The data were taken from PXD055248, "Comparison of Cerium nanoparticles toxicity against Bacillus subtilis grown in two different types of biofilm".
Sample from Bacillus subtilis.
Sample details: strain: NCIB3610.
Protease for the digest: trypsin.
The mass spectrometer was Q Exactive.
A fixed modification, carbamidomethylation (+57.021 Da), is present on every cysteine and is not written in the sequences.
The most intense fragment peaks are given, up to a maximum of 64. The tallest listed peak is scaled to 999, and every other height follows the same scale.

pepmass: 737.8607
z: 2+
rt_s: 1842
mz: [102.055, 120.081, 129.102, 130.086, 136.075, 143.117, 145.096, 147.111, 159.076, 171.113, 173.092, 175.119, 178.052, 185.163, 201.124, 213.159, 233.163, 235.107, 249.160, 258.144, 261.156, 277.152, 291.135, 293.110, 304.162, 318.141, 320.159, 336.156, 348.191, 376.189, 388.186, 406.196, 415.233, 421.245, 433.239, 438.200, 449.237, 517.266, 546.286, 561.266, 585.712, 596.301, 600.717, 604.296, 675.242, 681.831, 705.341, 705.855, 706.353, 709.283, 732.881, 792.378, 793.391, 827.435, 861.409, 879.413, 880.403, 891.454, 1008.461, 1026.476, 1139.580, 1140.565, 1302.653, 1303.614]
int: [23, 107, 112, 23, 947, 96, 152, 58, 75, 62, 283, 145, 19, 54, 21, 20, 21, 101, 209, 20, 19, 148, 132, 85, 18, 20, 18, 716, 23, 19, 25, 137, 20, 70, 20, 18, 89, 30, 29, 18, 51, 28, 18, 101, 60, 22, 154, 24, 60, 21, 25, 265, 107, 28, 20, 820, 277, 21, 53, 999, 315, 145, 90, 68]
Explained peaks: y1 = 175.119, y2 = 304.162, y4 = 517.266, y5 = 604.296, y6 = 705.341, y7 = 792.378, y8 = 879.413, y9 = 1026.476, y10 = 1139.580, y11 = 1302.653, b2 = 173.092, b3 = 336.156, b4 = 449.237, b5 = 596.301, y7-NH3(2+) = 388.186, y8-H2O = 861.409, y9-H2O = 1008.461, b3-H2O = 318.141, a2 = 145.096, a4 = 421.245, internal LF-CO = 233.163, internal AY = 235.107, internal YL-CO = 249.160, internal LF = 261.156, internal YL = 277.152, internal AYL = 348.191, Imm-E = 102.055, Imm-F = 120.081, Imm-Y = 136.075
Top hit: TAYLFSSTSNVER
Match probability: 0.99
Modifications: none; Monoisotopic mass: 1473.7100 Da; Precursor mass error: -2.1 ppm; Bonds covered: 10 of 12; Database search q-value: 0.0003; Protein's organism: Bacillus subtilis; Order not fixed by the main ion series: T1-A2, N10-V11